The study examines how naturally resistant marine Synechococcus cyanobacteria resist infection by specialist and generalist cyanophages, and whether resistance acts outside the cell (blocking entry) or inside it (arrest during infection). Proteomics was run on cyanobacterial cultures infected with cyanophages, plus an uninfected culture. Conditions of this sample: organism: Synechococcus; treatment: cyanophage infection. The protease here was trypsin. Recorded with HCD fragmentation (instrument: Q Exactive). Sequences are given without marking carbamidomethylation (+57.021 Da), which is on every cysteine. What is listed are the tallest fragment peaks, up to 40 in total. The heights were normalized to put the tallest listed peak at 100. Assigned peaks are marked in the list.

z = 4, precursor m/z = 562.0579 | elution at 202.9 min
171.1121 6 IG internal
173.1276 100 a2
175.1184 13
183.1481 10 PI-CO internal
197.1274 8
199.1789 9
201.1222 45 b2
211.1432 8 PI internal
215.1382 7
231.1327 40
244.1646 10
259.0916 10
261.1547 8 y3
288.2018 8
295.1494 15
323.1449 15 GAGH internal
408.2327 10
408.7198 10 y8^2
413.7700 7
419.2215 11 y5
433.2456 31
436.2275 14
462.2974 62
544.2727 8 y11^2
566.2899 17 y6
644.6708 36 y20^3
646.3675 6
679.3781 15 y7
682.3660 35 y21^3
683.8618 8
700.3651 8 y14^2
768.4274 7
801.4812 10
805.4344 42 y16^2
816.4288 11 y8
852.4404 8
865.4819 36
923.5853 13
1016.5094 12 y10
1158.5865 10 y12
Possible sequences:
1. SLIGAGHPILQAAAEHLFSAGGK [0.99]
PTMs: none; Chemical formula: C101H161N29O29; Mass error: +0.4 ppm; Explained intensity: 55%; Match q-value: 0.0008; Neutral mass: 2244.202 Da